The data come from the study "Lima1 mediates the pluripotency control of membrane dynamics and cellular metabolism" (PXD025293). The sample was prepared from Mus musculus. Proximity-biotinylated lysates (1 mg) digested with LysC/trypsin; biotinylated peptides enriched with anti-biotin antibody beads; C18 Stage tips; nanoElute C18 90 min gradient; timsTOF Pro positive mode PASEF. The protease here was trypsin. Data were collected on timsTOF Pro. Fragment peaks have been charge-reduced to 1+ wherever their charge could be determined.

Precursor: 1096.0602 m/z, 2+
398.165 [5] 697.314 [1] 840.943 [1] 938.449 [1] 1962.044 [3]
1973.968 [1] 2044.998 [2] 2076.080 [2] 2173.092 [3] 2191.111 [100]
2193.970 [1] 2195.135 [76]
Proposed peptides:
* DNPAIADIYTEHAHQVVVAK	probable, 90%
PTMs: none; Formula: C97H151N27O31; Explained intensity: 59%; Cleavages seen: 7 of 19; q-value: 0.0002; Protein match: WD repeat-containing protein 1 (Wdr1, O88342); Protein positions: 46-65; Measured neutral mass: 2190.106 Da; Residues the ladder does not order: P3-A4, A6-D7, I8-V18
Annotated peaks:
398.165 [5][b4] 697.314 [1][b7] 840.943 [1][y15++] 938.449 [1][?] 1962.044 [3][y18]
1973.968 [1][b18] 2044.998 [2][b19] 2076.080 [2][y19] 2173.092 [3][?] 2191.111 [100][parent]
2193.970 [1][?] 2195.135 [76][?]